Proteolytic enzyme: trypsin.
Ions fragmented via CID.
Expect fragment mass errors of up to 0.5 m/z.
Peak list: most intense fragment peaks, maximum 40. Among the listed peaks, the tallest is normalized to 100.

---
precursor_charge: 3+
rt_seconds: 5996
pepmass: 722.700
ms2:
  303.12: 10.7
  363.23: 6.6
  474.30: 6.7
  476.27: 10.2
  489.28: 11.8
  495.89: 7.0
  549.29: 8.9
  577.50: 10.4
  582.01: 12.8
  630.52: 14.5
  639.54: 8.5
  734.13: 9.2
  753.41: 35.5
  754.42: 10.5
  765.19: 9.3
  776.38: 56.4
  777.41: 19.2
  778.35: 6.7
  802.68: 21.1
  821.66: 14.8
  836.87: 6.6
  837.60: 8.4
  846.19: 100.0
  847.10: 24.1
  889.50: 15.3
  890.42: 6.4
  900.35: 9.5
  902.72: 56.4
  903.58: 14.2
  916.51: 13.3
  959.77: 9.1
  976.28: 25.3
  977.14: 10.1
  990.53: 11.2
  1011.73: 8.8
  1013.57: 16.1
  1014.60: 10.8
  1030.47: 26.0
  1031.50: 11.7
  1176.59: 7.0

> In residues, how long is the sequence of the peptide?
It contains 20 residues.

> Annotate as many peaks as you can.
| m/z | ion |
|---|---|
| 489.28 | y4 |
| 776.38 | y7 |
| 889.50 | y8 |
| 990.53 | y9 |
| 495.89 | y9²⁺ |
| 577.50 | y10²⁺ |
| 734.13 | y13²⁺ |
| 802.68 | y14²⁺ |
| 846.19 | y15²⁺ |
| 902.72 | y16²⁺ |
| 976.28 | y17²⁺ |
| 1011.73 | y18²⁺ |
| 363.23 | b4 |
| 476.27 | b5 |
| 900.35 | b9 |
| 1013.57 | b10 |
| 1176.59 | b11 |
| 639.54 | b12²⁺ |
| 836.87 | y15-H2O²⁺ |
| 630.52 | b12-H2O²⁺ |
| 303.12 | y2 or y5²⁺ |
| 777.41 | y7 iso1 |
| 890.42 | y8 iso1 |
| 1014.60 | b10 iso1 |

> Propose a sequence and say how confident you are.
#1 SGAFISHTVLYTLGDDADRK, 99%

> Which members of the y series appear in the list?
y4, y7, y8, y9, y10, y13, y14, y15, y16, y17 and y18.